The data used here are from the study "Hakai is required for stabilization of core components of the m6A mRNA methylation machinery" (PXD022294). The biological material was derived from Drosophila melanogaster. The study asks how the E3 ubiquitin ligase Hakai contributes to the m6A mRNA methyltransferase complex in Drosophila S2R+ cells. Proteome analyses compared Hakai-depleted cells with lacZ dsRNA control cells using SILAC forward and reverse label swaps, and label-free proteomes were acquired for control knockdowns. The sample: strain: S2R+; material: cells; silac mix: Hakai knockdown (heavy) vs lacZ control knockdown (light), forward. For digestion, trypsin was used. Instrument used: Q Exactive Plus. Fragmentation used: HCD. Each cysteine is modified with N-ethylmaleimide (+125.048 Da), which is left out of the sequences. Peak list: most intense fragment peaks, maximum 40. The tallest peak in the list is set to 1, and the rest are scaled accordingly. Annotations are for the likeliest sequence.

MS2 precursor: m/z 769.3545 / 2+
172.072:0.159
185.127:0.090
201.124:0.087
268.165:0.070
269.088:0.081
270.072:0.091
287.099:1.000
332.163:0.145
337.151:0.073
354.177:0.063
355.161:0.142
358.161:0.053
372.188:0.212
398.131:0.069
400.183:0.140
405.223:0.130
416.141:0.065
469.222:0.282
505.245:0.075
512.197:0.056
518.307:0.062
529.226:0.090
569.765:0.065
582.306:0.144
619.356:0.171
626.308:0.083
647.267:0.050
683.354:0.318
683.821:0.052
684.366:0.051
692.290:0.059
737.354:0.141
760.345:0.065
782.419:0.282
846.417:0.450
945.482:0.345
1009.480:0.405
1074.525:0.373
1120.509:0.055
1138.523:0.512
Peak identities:
| m/z | ion |
|---|---|
| 172.07 | b(2)+ |
| 185.13 | y(1)+ |
| 268.17 | y(2)-CH4SO+ |
| 269.09 | b(3)-H2O+ |
| 270.07 | b(3)-NH3+ |
| 287.10 | b(3)+ |
| 332.16 | y(2)+ |
| 358.16 | internal-DIE |
| 372.19 | a(4)+ |
| 400.18 | b(4)+ |
| 405.22 | y(3)-CH4SO+ |
| 469.22 | y(3)+ |
| 505.25 | y(7)++ |
| 512.20 | b(5)-NH3+ |
| 518.31 | y(4)-CH4SO+ |
| 529.23 | b(5)+ |
| 569.77 | y(8)++ |
| 582.31 | y(4)+ |
| 619.36 | y(5)-CH4SO+ |
| 626.31 | y(9)++ |
| 683.35 | y(5)+ |
| 683.82 | y(10)++ |
| 692.29 | b(6)+ |
| 737.35 | prec-CH4SO++ |
| 760.35 | prec-H2O++ |
| 782.42 | y(6)-CH4SO+ |
| 846.42 | y(6)+ |
| 945.48 | y(7)-CH4SO+ |
| 1009.48 | y(7)+ |
| 1074.53 | y(8)-CH4SO+ |
| 1120.51 | y(8)-H2O+ |
| 1138.52 | y(8)+ |
Potential peptides:
#1 GNDIEYYTIHM(+15.99)R(+10.01) | 0.99
Formula: C60[13C]6H98N14[15N]4O22S | Theoretical neutral mass: 1536.6906 Da | Precursor mass error: +2.5 ppm | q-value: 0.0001 | Observed mass: 1536.694 Da | Residues whose order the peaks leave open: G1-N2